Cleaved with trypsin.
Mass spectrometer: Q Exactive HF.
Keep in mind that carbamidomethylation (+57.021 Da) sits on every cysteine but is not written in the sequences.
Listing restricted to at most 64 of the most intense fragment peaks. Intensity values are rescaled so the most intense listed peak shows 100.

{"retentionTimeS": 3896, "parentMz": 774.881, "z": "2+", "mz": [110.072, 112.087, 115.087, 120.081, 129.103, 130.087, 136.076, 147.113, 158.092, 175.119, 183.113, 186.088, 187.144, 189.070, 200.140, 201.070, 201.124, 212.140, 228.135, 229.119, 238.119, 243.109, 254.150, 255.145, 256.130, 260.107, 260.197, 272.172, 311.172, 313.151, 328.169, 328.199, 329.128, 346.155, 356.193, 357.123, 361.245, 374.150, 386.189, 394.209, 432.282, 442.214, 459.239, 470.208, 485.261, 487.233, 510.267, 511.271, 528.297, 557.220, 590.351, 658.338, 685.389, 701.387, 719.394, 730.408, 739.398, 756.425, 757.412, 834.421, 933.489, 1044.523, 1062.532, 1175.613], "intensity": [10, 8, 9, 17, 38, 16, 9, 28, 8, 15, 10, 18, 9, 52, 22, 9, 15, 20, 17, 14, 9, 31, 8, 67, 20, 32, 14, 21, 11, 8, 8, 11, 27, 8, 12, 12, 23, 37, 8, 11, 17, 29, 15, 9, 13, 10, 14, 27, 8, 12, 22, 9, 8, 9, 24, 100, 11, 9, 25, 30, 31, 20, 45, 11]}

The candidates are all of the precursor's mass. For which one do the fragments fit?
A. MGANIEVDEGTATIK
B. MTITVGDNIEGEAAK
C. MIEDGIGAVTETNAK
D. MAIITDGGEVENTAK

A - MGANIEVDEGTATIK.

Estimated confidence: very strong, 99%
Assignments:
ion	m/z
y1-H2O	129.103
y1-NH3	130.087
y1	147.113
b2	189.070
int. GAN	243.109
b3	260.107
y2	260.197
a4	346.155
int. GANI	356.193
b4-NH3	357.123
y3	361.245
b4	374.150
y4	432.282
a5	459.239
b5-NH3	470.208
b5	487.233
y6	590.351
y7-H2O	701.387
y7	719.394
y8	834.421
y9	933.489
y10-H2O	1044.523
y10	1062.532
y11	1175.613